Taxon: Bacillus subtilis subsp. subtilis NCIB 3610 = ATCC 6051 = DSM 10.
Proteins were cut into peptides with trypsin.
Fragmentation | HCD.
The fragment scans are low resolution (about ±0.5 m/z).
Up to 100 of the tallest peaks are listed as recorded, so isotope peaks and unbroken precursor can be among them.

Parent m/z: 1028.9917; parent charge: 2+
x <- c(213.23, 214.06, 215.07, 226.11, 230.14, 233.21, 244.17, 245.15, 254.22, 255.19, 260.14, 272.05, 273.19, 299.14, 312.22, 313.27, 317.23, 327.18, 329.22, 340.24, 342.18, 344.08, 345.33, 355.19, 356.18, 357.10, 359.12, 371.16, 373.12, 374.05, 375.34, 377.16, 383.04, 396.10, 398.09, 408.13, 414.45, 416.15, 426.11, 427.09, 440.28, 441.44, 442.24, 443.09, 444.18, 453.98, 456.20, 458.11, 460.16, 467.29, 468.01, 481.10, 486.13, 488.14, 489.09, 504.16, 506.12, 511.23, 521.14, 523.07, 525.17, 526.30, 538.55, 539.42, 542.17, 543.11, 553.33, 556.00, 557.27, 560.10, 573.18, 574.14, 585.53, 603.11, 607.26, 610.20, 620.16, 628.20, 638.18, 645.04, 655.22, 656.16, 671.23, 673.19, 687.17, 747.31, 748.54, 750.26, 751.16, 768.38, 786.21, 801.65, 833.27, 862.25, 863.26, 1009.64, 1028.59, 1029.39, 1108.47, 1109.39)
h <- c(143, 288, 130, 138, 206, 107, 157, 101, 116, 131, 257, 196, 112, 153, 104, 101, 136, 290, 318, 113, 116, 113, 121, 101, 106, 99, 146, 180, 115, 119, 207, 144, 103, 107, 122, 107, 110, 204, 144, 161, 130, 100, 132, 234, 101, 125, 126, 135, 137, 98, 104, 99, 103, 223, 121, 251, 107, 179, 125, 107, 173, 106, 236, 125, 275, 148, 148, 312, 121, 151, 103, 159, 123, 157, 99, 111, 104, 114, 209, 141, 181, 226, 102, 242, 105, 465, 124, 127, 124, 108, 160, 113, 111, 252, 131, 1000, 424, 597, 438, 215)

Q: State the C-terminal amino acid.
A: K = lysine.

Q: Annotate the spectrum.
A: y2+ +IK 260.14, y3+ +D 375.34, y4+ +E 504.16, y6+ +NE 747.31, y7+ +D 862.25, y8+ +F 1009.64, y9+ +V 1108.47, b2+ +VN 214.06, b3+ +D 329.22, b4+ +S 416.15, b6+ +GS 560.10, b7+ +I 673.19, b8+ +I 786.21, b3-NH3+ 312.22, b4-H2O+ 398.09, b5-NH3+ 456.20, b6-H2O+ 542.17, b7-H2O+ 655.22, b7-NH3+ 656.16, b8-H2O+ 768.38, y7+ 13C 863.26, y9+ 13C 1109.39

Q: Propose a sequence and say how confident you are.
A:
1. VNDSGSIIYVFDNEEDIK | 0.99

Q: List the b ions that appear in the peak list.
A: b2, b3, b4, b6, b7 and b8.

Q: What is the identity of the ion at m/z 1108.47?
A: The signal at m/z 1108.47 is annotated y9+: the last 9 residues (VFDNEEDIK), charge 1+.

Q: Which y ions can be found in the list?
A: y2, y3, y4, y6, y7, y8 and y9.